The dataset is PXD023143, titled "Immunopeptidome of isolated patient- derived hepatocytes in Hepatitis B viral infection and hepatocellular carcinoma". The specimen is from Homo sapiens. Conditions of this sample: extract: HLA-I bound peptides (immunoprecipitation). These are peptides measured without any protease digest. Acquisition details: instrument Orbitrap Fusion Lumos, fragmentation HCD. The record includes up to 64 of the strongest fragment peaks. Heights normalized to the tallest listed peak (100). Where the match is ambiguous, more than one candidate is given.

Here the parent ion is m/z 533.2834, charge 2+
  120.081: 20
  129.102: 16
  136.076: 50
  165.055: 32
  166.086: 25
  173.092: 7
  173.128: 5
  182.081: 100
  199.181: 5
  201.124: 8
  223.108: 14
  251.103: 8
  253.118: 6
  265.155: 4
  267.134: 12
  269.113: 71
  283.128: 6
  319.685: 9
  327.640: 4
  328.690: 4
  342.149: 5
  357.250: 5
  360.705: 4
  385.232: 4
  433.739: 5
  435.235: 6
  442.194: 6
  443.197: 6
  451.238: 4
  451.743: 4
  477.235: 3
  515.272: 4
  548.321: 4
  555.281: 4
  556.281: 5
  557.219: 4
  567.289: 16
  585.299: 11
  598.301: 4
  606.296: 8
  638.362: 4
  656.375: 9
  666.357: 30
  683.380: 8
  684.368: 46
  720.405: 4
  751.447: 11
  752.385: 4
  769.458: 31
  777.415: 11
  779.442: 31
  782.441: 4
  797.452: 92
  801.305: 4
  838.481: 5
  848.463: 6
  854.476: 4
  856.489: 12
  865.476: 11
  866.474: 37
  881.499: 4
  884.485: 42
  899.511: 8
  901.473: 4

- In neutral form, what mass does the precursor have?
  Subtract 1.00728 from the m/z and multiply the result by 2: 1064.552 Da.

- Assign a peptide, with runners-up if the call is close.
  EALRDVLSY
Conf.: 0.99

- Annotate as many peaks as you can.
  136.076 [imm. Y], 173.092 [a2], 173.128 [LS-CO internal], 182.081 [y1], 201.124 [LS internal], 251.103 [y2-H2O], 269.113 [y2], 433.739 [b8-H2O^2+], 567.289 [b5-H2O], 585.299 [b5], 656.375 [a6], 666.357 [b6-H2O], 684.368 [b6], 769.458 [a7], 779.442 [b7-H2O], 797.452 [b7], 856.489 [a8], 865.476 [y7], 866.474 [b8-H2O], 884.485 [b8]

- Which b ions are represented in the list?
  b5, b6, b7 and b8.

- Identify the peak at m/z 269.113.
  m/z 269.113 is assigned as y2, that is, the last 2 residues (SY), charge 1+.

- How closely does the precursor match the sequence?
  By calculation the m/z is 533.2824, which means an error of +1.9 ppm.